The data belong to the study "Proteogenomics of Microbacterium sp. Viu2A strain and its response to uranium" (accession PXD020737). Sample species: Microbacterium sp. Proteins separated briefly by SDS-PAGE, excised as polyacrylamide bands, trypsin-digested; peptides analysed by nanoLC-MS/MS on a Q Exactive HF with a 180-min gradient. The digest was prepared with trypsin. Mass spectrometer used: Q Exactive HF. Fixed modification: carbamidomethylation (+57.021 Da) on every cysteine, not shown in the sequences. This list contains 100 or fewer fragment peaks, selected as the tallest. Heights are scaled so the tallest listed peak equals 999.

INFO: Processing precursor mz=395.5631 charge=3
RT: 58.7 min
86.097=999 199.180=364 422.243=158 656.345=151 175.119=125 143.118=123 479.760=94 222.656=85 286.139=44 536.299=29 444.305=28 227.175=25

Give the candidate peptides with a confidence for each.
LLDGIGGDLRR (0.99)

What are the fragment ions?
mz,ion
86.097,L/I immonium
199.180,a2
422.243,y8²⁺
656.345,y6-NH3
175.119,y1
479.760,y9²⁺
222.656,y3²⁺
286.139,int LDG
536.299,y10²⁺
444.305,y3
227.175,b2